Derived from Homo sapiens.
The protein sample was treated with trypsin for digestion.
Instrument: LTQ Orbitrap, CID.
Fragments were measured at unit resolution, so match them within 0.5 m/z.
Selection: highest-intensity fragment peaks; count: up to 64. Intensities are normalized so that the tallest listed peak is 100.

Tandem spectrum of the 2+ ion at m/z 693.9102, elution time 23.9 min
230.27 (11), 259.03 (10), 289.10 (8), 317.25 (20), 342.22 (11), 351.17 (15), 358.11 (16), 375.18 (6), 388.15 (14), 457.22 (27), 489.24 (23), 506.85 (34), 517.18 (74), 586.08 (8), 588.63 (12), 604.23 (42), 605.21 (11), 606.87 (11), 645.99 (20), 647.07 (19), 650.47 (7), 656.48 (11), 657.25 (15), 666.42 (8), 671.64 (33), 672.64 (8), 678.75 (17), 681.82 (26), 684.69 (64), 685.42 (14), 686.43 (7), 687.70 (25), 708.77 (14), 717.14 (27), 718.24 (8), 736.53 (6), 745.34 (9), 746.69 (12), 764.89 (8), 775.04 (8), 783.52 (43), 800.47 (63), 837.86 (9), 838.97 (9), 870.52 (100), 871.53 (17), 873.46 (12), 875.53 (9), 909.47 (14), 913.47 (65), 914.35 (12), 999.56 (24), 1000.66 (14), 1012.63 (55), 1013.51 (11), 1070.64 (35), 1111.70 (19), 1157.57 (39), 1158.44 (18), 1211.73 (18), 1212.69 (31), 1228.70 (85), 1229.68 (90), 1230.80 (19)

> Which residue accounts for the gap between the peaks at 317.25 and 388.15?
It works out to 70.90, which fits alanine (A) (residue mass 71.04).

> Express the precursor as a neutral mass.
1385.806 Da, calculated as (m/z − 1.00728) × 2.

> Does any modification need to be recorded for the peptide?
Yes; a TMT 6/10/11-plex tag on the N-terminus.

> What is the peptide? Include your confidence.
(tmt)-SAESPVLVVTR, confident, 99%

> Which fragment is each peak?
375.18 (y(3)), 783.52 (y(7)), 870.52 (y(8)), 999.56 (y(9)), 1070.64 (y(10)), 317.25 (b(1)), 388.15 (b(2)), 517.18 (b(3)), 604.23 (b(4)), 800.47 (b(6)), 913.47 (b(7)), 1012.63 (b(8)), 1111.70 (b(9)), 1212.69 (b(10)), 358.11 (y(3)-NH3), 457.22 (y(4)-NH3), 289.10 (a(1)), 489.24 (a(3)), 684.69 (precursor-H2O++), 605.21 (b(4) isotope), 871.53 (y(8) isotope), 914.35 (b(7) isotope), 1000.66 (y(9) isotope), 1013.51 (b(8) isotope)

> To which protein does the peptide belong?
Zinc finger protein 407 (ZNF407, Q9C0G0), residues 1259 to 1269.

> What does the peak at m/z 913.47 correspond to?
The ion at m/z 913.47 is b(7), corresponding to the first 7 residues (SAESPVL), charge 1+.

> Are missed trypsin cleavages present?
No.